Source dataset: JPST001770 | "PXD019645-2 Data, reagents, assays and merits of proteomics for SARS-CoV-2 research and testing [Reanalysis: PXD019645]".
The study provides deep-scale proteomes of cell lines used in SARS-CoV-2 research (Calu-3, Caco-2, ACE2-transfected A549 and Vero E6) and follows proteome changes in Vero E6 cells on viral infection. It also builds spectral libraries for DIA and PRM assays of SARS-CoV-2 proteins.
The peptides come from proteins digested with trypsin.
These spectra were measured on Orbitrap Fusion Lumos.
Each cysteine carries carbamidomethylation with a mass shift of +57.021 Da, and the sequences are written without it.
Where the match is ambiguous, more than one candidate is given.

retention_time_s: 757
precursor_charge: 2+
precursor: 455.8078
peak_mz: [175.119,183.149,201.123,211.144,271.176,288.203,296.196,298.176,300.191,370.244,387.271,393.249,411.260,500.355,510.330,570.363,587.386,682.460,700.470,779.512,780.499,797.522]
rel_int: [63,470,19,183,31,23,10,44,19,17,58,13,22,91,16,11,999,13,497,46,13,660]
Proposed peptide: IPISLVLR, almost certain
Modified residues: none | Theoretical neutral mass: 909.6011 Da | Explained intensity: 100% | Bonds covered: 7 of 7 | Neutral mass: 909.601 Da
Fragment matches: y1 175.119, y2 288.203, y3 387.271, y4 500.355, y5 587.386, y6 700.470, y7 797.522, b2 211.144, b4 411.260, y2-NH3 271.176, y3-NH3 370.244, y5-NH3 570.363, y6-H2O 682.460, y7-H2O 779.512, y7-NH3 780.499, b4-H2O 393.249, a2 183.149, int IS 201.123, int PIS 298.176, int SLV 300.191, int PISLV 510.330